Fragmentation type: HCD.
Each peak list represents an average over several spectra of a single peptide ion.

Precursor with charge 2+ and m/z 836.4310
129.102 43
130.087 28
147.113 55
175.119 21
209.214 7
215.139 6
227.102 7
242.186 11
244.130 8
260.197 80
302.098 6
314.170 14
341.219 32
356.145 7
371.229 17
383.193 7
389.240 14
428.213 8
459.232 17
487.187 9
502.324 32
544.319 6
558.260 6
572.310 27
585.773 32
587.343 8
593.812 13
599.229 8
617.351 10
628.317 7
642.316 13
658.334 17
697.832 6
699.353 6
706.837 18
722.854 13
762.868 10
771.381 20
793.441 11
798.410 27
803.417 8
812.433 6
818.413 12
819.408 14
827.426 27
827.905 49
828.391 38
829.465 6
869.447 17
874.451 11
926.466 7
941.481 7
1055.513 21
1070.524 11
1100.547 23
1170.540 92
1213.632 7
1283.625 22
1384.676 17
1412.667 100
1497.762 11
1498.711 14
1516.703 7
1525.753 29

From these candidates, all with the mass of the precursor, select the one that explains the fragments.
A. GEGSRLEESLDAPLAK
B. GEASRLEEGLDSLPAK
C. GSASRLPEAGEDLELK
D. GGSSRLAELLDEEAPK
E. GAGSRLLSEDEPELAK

(C)

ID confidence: 99%
Peak identities: 129.102 [y1-H2O] | 130.087 [y1-NH3] | 147.113 [y1] | 227.102 [internal-PE] | 242.186 [y2-H2O] | 260.197 [y2] | 302.098 [internal-GED] | 371.229 [y3-H2O] | 389.240 [y3] | 459.232 [b5] | 502.324 [y4] | 544.319 [a6] | 572.310 [b6] | 585.773 [b12²⁺] | 599.229 [internal-PEAGED] | 617.351 [y5] | 642.316 [b13²⁺] | 697.832 [b14-H2O²⁺] | 706.837 [b14²⁺] | 798.410 [b8] | 803.417 [y7] | 827.426 [precursor-H2O²⁺] | 869.447 [b9] | 874.451 [y8] | 926.466 [b10] | 1055.513 [b11] | 1100.547 [y10] | 1170.540 [b12] | 1213.632 [y11] | 1283.625 [b13] | 1384.676 [a14] | 1412.667 [b14] | 1497.762 [a15] | 1525.753 [b15]